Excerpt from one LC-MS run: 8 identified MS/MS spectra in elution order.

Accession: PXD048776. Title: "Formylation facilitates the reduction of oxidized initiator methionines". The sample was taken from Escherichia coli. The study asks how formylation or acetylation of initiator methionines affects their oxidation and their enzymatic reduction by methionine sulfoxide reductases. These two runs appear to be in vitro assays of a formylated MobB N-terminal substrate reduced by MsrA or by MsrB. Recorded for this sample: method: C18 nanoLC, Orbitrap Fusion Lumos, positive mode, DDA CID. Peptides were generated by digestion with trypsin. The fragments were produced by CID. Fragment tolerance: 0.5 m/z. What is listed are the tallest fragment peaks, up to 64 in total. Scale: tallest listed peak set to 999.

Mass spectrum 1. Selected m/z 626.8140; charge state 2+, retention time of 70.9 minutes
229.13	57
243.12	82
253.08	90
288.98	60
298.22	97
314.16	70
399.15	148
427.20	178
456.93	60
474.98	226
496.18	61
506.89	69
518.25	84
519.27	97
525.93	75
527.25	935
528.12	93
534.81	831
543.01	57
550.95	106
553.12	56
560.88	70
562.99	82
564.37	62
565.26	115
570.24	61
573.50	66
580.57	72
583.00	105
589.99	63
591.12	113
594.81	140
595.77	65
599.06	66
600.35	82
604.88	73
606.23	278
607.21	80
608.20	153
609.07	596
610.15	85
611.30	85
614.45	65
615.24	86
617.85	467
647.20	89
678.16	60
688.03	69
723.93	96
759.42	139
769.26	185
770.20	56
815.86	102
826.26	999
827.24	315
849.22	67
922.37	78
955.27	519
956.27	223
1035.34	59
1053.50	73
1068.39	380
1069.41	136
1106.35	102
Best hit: LALEGYSDAWK (secure)
Precursor mass error: -0.1 ppm | Precursor neutral mass: 1251.613 Da
Fragment assignments:
229.13	57 [unknown]
243.12	82 [unknown]
253.08	90 [unknown]
288.98	60 [unknown]
298.22	97 [b(3)]
314.16	70 [unknown]
399.15	148 [a(4)]
427.20	178 [b(4)]
456.93	60 [unknown]
474.98	226 [unknown]
496.18	61 [unknown]
506.89	69 [unknown]
518.25	84 [unknown]
519.27	97 [y(4)]
525.93	75 [unknown]
527.25	935 [unknown]
528.12	93 [unknown]
534.81	831 [y(9)++]
543.01	57 [unknown]
550.95	106 [unknown]
553.12	56 [unknown]
560.88	70 [unknown]
562.99	82 [unknown]
564.37	62 [unknown]
565.26	115 [unknown]
570.24	61 [y(10)++]
573.50	66 [unknown]
580.57	72 [unknown]
583.00	105 [unknown]
589.99	63 [unknown]
591.12	113 [unknown]
594.81	140 [unknown]
595.77	65 [unknown]
599.06	66 [unknown]
600.35	82 [unknown]
604.88	73 [unknown]
606.23	278 [y(5)]
607.21	80 [y(5) 13C]
608.20	153 [unknown]
609.07	596 [unknown]
610.15	85 [unknown]
611.30	85 [unknown]
614.45	65 [unknown]
615.24	86 [unknown]
617.85	467 [precursor-H2O++]
647.20	89 [b(6)]
678.16	60 [unknown]
688.03	69 [unknown]
723.93	96 [unknown]
759.42	139 [unknown]
769.26	185 [y(6)]
770.20	56 [y(6) 13C]
815.86	102 [unknown]
826.26	999 [y(7)]
827.24	315 [y(7) 13C]
849.22	67 [b(8)]
922.37	78 [unknown]
955.27	519 [y(8)]
956.27	223 [y(8) 13C]
1035.34	59 [unknown]
1053.50	73 [unknown]
1068.39	380 [y(9)]
1069.41	136 [y(9) 13C]
1106.35	102 [b(10)]

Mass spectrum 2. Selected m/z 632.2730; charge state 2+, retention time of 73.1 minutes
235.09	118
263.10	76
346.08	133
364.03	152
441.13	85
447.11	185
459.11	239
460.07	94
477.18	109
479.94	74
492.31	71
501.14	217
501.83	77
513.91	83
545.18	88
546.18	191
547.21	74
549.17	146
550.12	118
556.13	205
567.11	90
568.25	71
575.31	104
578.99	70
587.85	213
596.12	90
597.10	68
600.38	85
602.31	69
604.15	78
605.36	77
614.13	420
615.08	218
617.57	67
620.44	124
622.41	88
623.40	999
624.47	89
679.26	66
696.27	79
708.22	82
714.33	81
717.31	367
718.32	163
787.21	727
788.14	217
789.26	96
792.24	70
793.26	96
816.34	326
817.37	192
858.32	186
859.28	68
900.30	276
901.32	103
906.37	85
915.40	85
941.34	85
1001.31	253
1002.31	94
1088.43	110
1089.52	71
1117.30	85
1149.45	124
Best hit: DFTLC(cam)ADM(ox)FK (secure)
Precursor mass error: +0.2 ppm | Precursor neutral mass: 1262.531 Da
Fragment assignments:
235.09	118 [a(2)]
263.10	76 [b(2)]
346.08	133 [b(3)-H2O]
364.03	152 [b(3)]
441.13	85 [y(3)]
447.11	185 [unknown]
459.11	239 [b(4)-H2O]
460.07	94 [b(4)-H2O 13C]
477.18	109 [b(4)]
479.94	74 [unknown]
492.31	71 [y(8)-H2O++]
501.14	217 [y(8)++]
501.83	77 [unknown]
513.91	83 [unknown]
545.18	88 [unknown]
546.18	191 [unknown]
547.21	74 [unknown]
549.17	146 [unknown]
550.12	118 [unknown]
556.13	205 [y(4)]
567.11	90 [unknown]
568.25	71 [unknown]
575.31	104 [unknown]
578.99	70 [unknown]
587.85	213 [unknown]
596.12	90 [unknown]
597.10	68 [unknown]
600.38	85 [unknown]
602.31	69 [unknown]
604.15	78 [unknown]
605.36	77 [unknown]
614.13	420 [unknown]
615.08	218 [unknown]
617.57	67 [unknown]
620.44	124 [unknown]
622.41	88 [unknown]
623.40	999 [precursor-H2O++]
624.47	89 [unknown]
679.26	66 [unknown]
696.27	79 [unknown]
708.22	82 [b(6)]
714.33	81 [unknown]
717.31	367 [unknown]
718.32	163 [unknown]
787.21	727 [y(6)]
788.14	217 [y(6) 13C]
789.26	96 [unknown]
792.24	70 [unknown]
793.26	96 [unknown]
816.34	326 [unknown]
817.37	192 [unknown]
858.32	186 [unknown]
859.28	68 [unknown]
900.30	276 [y(7)]
901.32	103 [y(7) 13C]
906.37	85 [unknown]
915.40	85 [unknown]
941.34	85 [unknown]
1001.31	253 [y(8)]
1002.31	94 [y(8) 13C]
1088.43	110 [unknown]
1089.52	71 [unknown]
1117.30	85 [b(9)]
1149.45	124 [unknown]

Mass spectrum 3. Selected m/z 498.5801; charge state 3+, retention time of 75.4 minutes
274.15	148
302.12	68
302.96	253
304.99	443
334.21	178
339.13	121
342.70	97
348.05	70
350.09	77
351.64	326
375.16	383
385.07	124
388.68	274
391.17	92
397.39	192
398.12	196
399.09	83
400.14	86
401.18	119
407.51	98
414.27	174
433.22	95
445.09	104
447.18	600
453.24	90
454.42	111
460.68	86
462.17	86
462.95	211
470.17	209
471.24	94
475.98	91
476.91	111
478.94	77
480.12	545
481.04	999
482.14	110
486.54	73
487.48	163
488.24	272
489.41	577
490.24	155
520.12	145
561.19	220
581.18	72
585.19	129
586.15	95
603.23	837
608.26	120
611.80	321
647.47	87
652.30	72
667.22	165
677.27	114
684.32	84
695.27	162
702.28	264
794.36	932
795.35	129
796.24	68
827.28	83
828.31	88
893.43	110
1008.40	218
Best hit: SLGEQALGAFEDTR (secure)
Precursor mass error: +1.8 ppm | Precursor neutral mass: 1492.718 Da
Fragment assignments:
274.15	148 [unknown]
302.12	68 [unknown]
302.96	253 [unknown]
304.99	443 [unknown]
334.21	178 [unknown]
339.13	121 [unknown]
342.70	97 [unknown]
348.05	70 [unknown]
350.09	77 [b(7)++]
351.64	326 [unknown]
375.16	383 [unknown]
385.07	124 [unknown]
388.68	274 [unknown]
391.17	92 [y(3)]
397.39	192 [unknown]
398.12	196 [y(7)++]
399.09	83 [unknown]
400.14	86 [unknown]
401.18	119 [unknown]
407.51	98 [unknown]
414.27	174 [b(9)++]
433.22	95 [unknown]
445.09	104 [unknown]
447.18	600 [unknown]
453.24	90 [unknown]
454.42	111 [unknown]
460.68	86 [unknown]
462.17	86 [unknown]
462.95	211 [unknown]
470.17	209 [unknown]
471.24	94 [unknown]
475.98	91 [unknown]
476.91	111 [unknown]
478.94	77 [b(10)-H2O++]
480.12	545 [unknown]
481.04	999 [unknown]
482.14	110 [unknown]
486.54	73 [unknown]
487.48	163 [unknown]
488.24	272 [unknown]
489.41	577 [unknown]
490.24	155 [unknown]
520.12	145 [y(4)]
561.19	220 [unknown]
581.18	72 [unknown]
585.19	129 [unknown]
586.15	95 [unknown]
603.23	837 [unknown]
608.26	120 [unknown]
611.80	321 [unknown]
647.47	87 [y(12)++]
652.30	72 [unknown]
667.22	165 [y(5)]
677.27	114 [unknown]
684.32	84 [unknown]
695.27	162 [unknown]
702.28	264 [unknown]
794.36	932 [unknown]
795.35	129 [unknown]
796.24	68 [unknown]
827.28	83 [b(9)]
828.31	88 [unknown]
893.43	110 [unknown]
1008.40	218 [unknown]

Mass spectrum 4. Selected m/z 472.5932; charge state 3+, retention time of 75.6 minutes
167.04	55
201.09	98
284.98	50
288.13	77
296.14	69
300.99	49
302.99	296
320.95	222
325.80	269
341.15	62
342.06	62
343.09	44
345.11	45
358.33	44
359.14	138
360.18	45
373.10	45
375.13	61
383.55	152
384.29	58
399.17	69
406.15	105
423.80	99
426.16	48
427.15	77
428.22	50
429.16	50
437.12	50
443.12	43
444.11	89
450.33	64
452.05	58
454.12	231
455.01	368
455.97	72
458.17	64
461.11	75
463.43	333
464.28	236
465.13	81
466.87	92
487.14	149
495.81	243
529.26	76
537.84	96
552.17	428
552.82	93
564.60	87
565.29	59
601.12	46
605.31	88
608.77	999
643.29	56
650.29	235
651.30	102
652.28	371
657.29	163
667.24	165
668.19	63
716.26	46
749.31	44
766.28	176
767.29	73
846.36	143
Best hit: AGVNPDLVYQAIR (probable)
Precursor mass error: +0.6 ppm | Precursor neutral mass: 1414.758 Da
Fragment assignments:
167.04	55 [unknown]
201.09	98 [unknown]
284.98	50 [unknown]
288.13	77 [y(2)]
296.14	69 [unknown]
300.99	49 [unknown]
302.99	296 [unknown]
320.95	222 [unknown]
325.80	269 [unknown]
341.15	62 [y(3)-H2O]
342.06	62 [unknown]
343.09	44 [unknown]
345.11	45 [unknown]
358.33	44 [unknown]
359.14	138 [y(3)]
360.18	45 [y(3) 13C]
373.10	45 [unknown]
375.13	61 [unknown]
383.55	152 [b(8)++]
384.29	58 [unknown]
399.17	69 [unknown]
406.15	105 [unknown]
423.80	99 [unknown]
426.16	48 [unknown]
427.15	77 [unknown]
428.22	50 [unknown]
429.16	50 [unknown]
437.12	50 [unknown]
443.12	43 [unknown]
444.11	89 [unknown]
450.33	64 [unknown]
452.05	58 [unknown]
454.12	231 [unknown]
455.01	368 [unknown]
455.97	72 [unknown]
458.17	64 [unknown]
461.11	75 [unknown]
463.43	333 [unknown]
464.28	236 [unknown]
465.13	81 [unknown]
466.87	92 [precursor-H2O+++]
487.14	149 [y(4)]
495.81	243 [unknown]
529.26	76 [unknown]
537.84	96 [y(9)++]
552.17	428 [unknown]
552.82	93 [unknown]
564.60	87 [b(11)++]
565.29	59 [unknown]
601.12	46 [unknown]
605.31	88 [unknown]
608.77	999 [unknown]
643.29	56 [unknown]
650.29	235 [y(5)]
651.30	102 [y(5) 13C]
652.28	371 [unknown]
657.29	163 [unknown]
667.24	165 [b(7)]
668.19	63 [b(7) 13C]
716.26	46 [unknown]
749.31	44 [y(6)]
766.28	176 [b(8)]
767.29	73 [b(8) 13C]
846.36	143 [unknown]

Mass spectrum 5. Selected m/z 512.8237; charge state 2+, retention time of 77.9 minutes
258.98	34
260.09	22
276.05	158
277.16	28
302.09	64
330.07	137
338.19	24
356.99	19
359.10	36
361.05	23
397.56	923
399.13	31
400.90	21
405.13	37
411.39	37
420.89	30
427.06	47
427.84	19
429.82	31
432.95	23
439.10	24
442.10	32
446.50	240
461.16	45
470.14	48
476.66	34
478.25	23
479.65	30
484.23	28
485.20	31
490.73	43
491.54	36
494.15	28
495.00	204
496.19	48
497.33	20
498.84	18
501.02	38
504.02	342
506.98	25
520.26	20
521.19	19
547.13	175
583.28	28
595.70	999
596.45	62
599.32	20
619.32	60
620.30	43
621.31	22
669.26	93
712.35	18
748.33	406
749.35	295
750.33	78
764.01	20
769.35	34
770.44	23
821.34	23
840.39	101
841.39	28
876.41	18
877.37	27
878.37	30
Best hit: ALAGELPLLK (probable)
Precursor mass error: +0.0 ppm | Precursor neutral mass: 1023.633 Da
Fragment assignments:
258.98	34 [unknown]
260.09	22 [unknown]
276.05	158 [unknown]
277.16	28 [unknown]
302.09	64 [unknown]
330.07	137 [unknown]
338.19	24 [unknown]
356.99	19 [unknown]
359.10	36 [unknown]
361.05	23 [unknown]
397.56	923 [unknown]
399.13	31 [unknown]
400.90	21 [unknown]
405.13	37 [unknown]
411.39	37 [unknown]
420.89	30 [unknown]
427.06	47 [unknown]
427.84	19 [unknown]
429.82	31 [unknown]
432.95	23 [unknown]
439.10	24 [unknown]
442.10	32 [b(5)]
446.50	240 [unknown]
461.16	45 [unknown]
470.14	48 [unknown]
476.66	34 [unknown]
478.25	23 [unknown]
479.65	30 [unknown]
484.23	28 [unknown]
485.20	31 [unknown]
490.73	43 [unknown]
491.54	36 [unknown]
494.15	28 [unknown]
495.00	204 [unknown]
496.19	48 [unknown]
497.33	20 [unknown]
498.84	18 [unknown]
501.02	38 [unknown]
504.02	342 [precursor-H2O++]
506.98	25 [unknown]
520.26	20 [unknown]
521.19	19 [unknown]
547.13	175 [unknown]
583.28	28 [unknown]
595.70	999 [unknown]
596.45	62 [unknown]
599.32	20 [unknown]
619.32	60 [unknown]
620.30	43 [unknown]
621.31	22 [unknown]
669.26	93 [unknown]
712.35	18 [unknown]
748.33	406 [unknown]
749.35	295 [unknown]
750.33	78 [unknown]
764.01	20 [unknown]
769.35	34 [unknown]
770.44	23 [unknown]
821.34	23 [unknown]
840.39	101 [y(8)]
841.39	28 [y(8) 13C]
876.41	18 [unknown]
877.37	27 [unknown]
878.37	30 [unknown]

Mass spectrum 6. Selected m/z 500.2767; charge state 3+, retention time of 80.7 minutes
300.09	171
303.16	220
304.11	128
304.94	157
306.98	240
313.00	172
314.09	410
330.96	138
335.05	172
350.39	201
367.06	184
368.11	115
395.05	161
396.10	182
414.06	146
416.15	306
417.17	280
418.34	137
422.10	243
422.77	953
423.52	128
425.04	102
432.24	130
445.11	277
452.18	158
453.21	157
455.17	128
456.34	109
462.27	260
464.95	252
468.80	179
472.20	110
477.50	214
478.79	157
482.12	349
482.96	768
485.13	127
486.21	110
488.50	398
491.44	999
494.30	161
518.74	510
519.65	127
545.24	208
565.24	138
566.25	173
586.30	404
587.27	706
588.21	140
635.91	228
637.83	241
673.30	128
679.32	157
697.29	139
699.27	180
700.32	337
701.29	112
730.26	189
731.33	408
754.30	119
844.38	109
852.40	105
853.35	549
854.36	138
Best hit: EVAYLSYQLATIK (probable)
Precursor mass error: +0.2 ppm | Precursor neutral mass: 1497.808 Da
Fragment assignments:
300.09	171 [b(3)]
303.16	220 [unknown]
304.11	128 [unknown]
304.94	157 [unknown]
306.98	240 [unknown]
313.00	172 [unknown]
314.09	410 [unknown]
330.96	138 [unknown]
335.05	172 [unknown]
350.39	201 [unknown]
367.06	184 [unknown]
368.11	115 [unknown]
395.05	161 [unknown]
396.10	182 [unknown]
414.06	146 [unknown]
416.15	306 [unknown]
417.17	280 [unknown]
418.34	137 [unknown]
422.10	243 [unknown]
422.77	953 [unknown]
423.52	128 [unknown]
425.04	102 [unknown]
432.24	130 [y(4)]
445.11	277 [unknown]
452.18	158 [unknown]
453.21	157 [unknown]
455.17	128 [unknown]
456.34	109 [unknown]
462.27	260 [y(8)++]
464.95	252 [unknown]
468.80	179 [unknown]
472.20	110 [unknown]
477.50	214 [unknown]
478.79	157 [unknown]
482.12	349 [unknown]
482.96	768 [unknown]
485.13	127 [unknown]
486.21	110 [unknown]
488.50	398 [unknown]
491.44	999 [unknown]
494.30	161 [unknown]
518.74	510 [y(9)++]
519.65	127 [unknown]
545.24	208 [y(5)]
565.24	138 [unknown]
566.25	173 [unknown]
586.30	404 [unknown]
587.27	706 [unknown]
588.21	140 [unknown]
635.91	228 [y(11)++]
637.83	241 [unknown]
673.30	128 [y(6)]
679.32	157 [unknown]
697.29	139 [unknown]
699.27	180 [unknown]
700.32	337 [unknown]
701.29	112 [unknown]
730.26	189 [unknown]
731.33	408 [unknown]
754.30	119 [unknown]
844.38	109 [unknown]
852.40	105 [unknown]
853.35	549 [unknown]
854.36	138 [unknown]

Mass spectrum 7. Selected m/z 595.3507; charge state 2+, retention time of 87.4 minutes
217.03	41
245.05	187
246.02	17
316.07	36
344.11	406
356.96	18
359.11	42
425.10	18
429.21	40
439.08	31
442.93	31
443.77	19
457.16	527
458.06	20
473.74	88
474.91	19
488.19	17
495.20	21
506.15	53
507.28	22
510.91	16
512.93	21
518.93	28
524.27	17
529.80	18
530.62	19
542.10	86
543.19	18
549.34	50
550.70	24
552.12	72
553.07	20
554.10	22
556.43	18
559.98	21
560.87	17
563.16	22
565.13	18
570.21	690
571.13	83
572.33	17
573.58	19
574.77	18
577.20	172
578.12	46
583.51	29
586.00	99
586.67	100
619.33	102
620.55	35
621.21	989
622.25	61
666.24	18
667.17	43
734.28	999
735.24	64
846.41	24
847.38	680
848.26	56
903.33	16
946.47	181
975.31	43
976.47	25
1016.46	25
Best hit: LTENILFLAR (probable)
Precursor mass error: +0.2 ppm | Precursor neutral mass: 1188.687 Da
Fragment assignments:
217.03	41 [unknown]
245.05	187 [unknown]
246.02	17 [unknown]
316.07	36 [a(3)]
344.11	406 [b(3)]
356.96	18 [unknown]
359.11	42 [y(3)]
425.10	18 [unknown]
429.21	40 [unknown]
439.08	31 [unknown]
442.93	31 [unknown]
443.77	19 [unknown]
457.16	527 [unknown]
458.06	20 [unknown]
473.74	88 [unknown]
474.91	19 [unknown]
488.19	17 [unknown]
495.20	21 [unknown]
506.15	53 [y(4)]
507.28	22 [y(4) 13C]
510.91	16 [unknown]
512.93	21 [unknown]
518.93	28 [unknown]
524.27	17 [unknown]
529.80	18 [unknown]
530.62	19 [unknown]
542.10	86 [unknown]
543.19	18 [unknown]
549.34	50 [unknown]
550.70	24 [unknown]
552.12	72 [unknown]
553.07	20 [unknown]
554.10	22 [b(5)-NH3]
556.43	18 [unknown]
559.98	21 [unknown]
560.87	17 [unknown]
563.16	22 [unknown]
565.13	18 [unknown]
570.21	690 [unknown]
571.13	83 [unknown]
572.33	17 [unknown]
573.58	19 [unknown]
574.77	18 [unknown]
577.20	172 [unknown]
578.12	46 [unknown]
583.51	29 [unknown]
586.00	99 [precursor-H2O++]
586.67	100 [unknown]
619.33	102 [y(5)]
620.55	35 [unknown]
621.21	989 [unknown]
622.25	61 [unknown]
666.24	18 [unknown]
667.17	43 [b(6)-NH3]
734.28	999 [unknown]
735.24	64 [unknown]
846.41	24 [y(7)]
847.38	680 [unknown]
848.26	56 [unknown]
903.33	16 [unknown]
946.47	181 [unknown]
975.31	43 [unknown]
976.47	25 [unknown]
1016.46	25 [unknown]

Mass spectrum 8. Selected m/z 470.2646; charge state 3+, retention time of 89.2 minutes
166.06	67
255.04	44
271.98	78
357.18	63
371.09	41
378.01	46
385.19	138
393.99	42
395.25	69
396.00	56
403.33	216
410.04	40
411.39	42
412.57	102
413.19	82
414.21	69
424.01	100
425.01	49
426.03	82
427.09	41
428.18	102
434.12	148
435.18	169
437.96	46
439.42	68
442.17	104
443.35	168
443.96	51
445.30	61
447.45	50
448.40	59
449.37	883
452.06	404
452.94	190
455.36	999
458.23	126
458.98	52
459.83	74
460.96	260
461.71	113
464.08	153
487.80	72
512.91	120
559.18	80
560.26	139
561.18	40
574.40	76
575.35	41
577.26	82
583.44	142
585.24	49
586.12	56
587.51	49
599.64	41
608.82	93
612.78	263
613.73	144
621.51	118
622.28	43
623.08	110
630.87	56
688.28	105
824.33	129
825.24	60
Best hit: DQPLGELALSIPR (probable)
Precursor mass error: -0.1 ppm | Precursor neutral mass: 1407.772 Da
Fragment assignments:
166.06	67 [unknown]
255.04	44 [unknown]
271.98	78 [unknown]
357.18	63 [unknown]
371.09	41 [unknown]
378.01	46 [unknown]
385.19	138 [y(3)]
393.99	42 [unknown]
395.25	69 [unknown]
396.00	56 [unknown]
403.33	216 [unknown]
410.04	40 [unknown]
411.39	42 [unknown]
412.57	102 [b(8)++]
413.19	82 [unknown]
414.21	69 [unknown]
424.01	100 [unknown]
425.01	49 [unknown]
426.03	82 [unknown]
427.09	41 [unknown]
428.18	102 [unknown]
434.12	148 [unknown]
435.18	169 [unknown]
437.96	46 [unknown]
439.42	68 [unknown]
442.17	104 [unknown]
443.35	168 [unknown]
443.96	51 [unknown]
445.30	61 [unknown]
447.45	50 [unknown]
448.40	59 [unknown]
449.37	883 [y(8)++]
452.06	404 [unknown]
452.94	190 [unknown]
455.36	999 [y(4)-NH3]
458.23	126 [unknown]
458.98	52 [unknown]
459.83	74 [unknown]
460.96	260 [unknown]
461.71	113 [unknown]
464.08	153 [unknown]
487.80	72 [unknown]
512.91	120 [b(10)++]
559.18	80 [unknown]
560.26	139 [b(11)-H2O++]
561.18	40 [unknown]
574.40	76 [unknown]
575.35	41 [unknown]
577.26	82 [unknown]
583.44	142 [y(11)++]
585.24	49 [y(5)]
586.12	56 [unknown]
587.51	49 [unknown]
599.64	41 [unknown]
608.82	93 [b(12)-H2O++]
612.78	263 [unknown]
613.73	144 [unknown]
621.51	118 [unknown]
622.28	43 [unknown]
623.08	110 [unknown]
630.87	56 [unknown]
688.28	105 [unknown]
824.33	129 [b(8)]
825.24	60 [b(8) 13C]